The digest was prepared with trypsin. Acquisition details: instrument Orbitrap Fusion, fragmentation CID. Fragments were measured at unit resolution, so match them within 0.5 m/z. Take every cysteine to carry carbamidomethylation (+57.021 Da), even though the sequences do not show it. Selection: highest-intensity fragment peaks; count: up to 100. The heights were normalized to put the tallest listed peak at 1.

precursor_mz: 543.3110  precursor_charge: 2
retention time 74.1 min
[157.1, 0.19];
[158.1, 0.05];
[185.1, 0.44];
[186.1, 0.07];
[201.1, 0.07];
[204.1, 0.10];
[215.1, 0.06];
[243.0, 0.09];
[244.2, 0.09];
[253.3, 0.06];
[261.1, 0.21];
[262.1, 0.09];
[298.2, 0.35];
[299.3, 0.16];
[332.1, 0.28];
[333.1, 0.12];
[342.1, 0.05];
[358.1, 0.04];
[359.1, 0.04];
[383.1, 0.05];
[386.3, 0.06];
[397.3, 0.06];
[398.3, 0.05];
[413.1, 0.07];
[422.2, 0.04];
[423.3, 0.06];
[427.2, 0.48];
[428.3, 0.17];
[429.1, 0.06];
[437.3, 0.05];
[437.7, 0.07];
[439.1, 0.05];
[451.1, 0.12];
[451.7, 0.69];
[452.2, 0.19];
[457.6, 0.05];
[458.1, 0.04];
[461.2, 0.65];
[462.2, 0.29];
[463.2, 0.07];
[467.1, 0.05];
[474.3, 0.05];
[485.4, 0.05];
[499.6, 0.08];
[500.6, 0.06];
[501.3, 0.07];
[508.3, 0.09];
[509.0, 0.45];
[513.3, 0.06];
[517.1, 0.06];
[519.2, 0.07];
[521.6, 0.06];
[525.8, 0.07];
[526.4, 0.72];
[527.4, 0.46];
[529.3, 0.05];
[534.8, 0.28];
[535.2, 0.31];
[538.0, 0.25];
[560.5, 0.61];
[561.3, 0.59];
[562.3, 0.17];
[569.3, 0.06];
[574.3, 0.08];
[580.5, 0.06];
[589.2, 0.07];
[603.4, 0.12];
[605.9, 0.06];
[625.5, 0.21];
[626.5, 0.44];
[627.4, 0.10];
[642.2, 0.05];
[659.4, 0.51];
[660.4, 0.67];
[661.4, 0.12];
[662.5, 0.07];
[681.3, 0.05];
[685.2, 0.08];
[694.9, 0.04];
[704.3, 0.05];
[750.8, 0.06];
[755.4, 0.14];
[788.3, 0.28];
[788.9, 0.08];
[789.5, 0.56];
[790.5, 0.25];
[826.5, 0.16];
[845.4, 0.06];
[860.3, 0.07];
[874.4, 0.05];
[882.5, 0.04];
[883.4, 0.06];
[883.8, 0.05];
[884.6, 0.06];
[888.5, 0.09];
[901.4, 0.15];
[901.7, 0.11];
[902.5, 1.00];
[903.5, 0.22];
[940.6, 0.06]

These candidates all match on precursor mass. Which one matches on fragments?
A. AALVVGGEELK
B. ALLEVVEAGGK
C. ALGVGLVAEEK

Answer: B
Number of matched b and y ions: 1 for A, 15 for B and 5 for C.

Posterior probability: 99%
Peak assignments: 204.1 y2 | 261.1 y3 | 332.1 y4 | 461.2 y5 | 560.5 y6 | 659.4 y7 | 788.3 y8 | 901.4 y9 | 451.7 y9²⁺ | 185.1 b2 | 298.2 b3 | 427.2 b4 | 526.4 b5 | 625.5 b6 | 882.5 b9 | 243.0 y3-H2O | 508.3 b5-H2O | 157.1 a2 | 428.3 b4 13C